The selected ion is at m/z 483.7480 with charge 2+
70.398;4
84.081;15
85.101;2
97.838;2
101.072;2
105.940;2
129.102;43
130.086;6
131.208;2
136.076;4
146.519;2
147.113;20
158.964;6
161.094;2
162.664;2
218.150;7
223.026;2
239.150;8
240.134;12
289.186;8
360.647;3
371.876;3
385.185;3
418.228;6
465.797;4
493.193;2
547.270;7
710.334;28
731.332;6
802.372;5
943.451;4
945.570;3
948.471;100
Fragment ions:
- y1 +K, 147.113
- y2 +A, 218.150
- y3 +A, 289.186
- y4 +E, 418.228
- y5 +E, 547.270
- y6 +Y, 710.334
- y1-H2O, 129.102
- y1-NH3, 130.086
- b2-H2O, 239.150
- b2-NH3, 240.134
- b6-H2O, 731.332
- b7-H2O, 802.372
- a1, 101.072
- YEEA internal, 493.193
- imm K-NH3, 84.081
- imm Y, 136.076
Sequence: QKYEEAAK
Assignment confidence: 0.99
PTMs: none | Calculated mass: 965.4818 Da | Precursor mass error: -0.4 ppm | Backbone bonds with an ion: 6 of 7 | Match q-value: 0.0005 | Precursor neutral mass: 965.481 Da

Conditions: organism=Flavobacterium johnsoniae. The study asks which PorP/SprF-like shuttle proteins recognize Type B C-terminal domains (CTDs) of type IX secretion substrates in Flavobacterium johnsoniae. Strains producing sfGFP fused to various CTDs, or periplasmic sfGFP as a control, were cross-linked and anti-GFP pull-downs were analysed by label-free quantitative proteomics, with three biological replicates each injected three times. Peptides were produced with trypsin as the protease. Acquired on Q Exactive Plus. Multiply charged fragments may be listed at their singly charged m/z, since the data were charge-deconvoluted.